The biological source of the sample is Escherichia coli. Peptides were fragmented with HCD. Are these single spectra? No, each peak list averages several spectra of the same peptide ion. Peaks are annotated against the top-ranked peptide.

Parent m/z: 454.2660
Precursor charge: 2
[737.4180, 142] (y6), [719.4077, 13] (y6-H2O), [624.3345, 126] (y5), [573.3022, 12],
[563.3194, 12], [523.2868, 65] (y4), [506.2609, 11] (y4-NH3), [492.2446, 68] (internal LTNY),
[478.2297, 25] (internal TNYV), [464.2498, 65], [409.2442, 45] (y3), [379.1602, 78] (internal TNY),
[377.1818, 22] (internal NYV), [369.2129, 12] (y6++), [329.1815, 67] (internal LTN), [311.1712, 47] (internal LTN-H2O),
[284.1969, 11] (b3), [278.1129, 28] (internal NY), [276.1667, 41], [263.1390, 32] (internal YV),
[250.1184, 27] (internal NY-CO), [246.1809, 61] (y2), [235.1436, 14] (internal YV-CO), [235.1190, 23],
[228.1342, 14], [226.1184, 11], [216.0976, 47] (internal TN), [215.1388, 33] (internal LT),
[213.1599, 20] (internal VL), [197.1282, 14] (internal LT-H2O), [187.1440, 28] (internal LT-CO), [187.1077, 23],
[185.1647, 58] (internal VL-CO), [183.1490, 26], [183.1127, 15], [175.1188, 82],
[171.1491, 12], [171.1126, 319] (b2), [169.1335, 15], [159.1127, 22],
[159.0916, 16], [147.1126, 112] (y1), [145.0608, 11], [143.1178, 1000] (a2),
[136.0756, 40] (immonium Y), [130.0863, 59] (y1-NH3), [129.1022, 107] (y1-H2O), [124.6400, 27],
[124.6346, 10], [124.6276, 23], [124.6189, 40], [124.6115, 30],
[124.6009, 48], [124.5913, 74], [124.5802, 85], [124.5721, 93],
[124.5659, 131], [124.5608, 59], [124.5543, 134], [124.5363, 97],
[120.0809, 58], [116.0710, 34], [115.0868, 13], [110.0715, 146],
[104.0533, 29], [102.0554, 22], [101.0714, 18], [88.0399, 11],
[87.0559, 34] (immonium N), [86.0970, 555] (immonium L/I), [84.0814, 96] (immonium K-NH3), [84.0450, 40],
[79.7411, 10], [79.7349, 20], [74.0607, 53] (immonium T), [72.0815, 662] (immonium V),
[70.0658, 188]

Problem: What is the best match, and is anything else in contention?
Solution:
#1 AVLTNYVK - 0.99

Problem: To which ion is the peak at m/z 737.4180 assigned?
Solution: Identity of m/z 737.4180: y6 - the last 6 residues (LTNYVK), charge 1+.

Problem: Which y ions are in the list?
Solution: y1, y2, y3, y4, y5 and y6.

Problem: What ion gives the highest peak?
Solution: The ion observed at m/z 143.1178 is a2. It represents the first 2 residues (AV), charge 1+, minus CO.

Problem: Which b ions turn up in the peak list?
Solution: b2 and b3.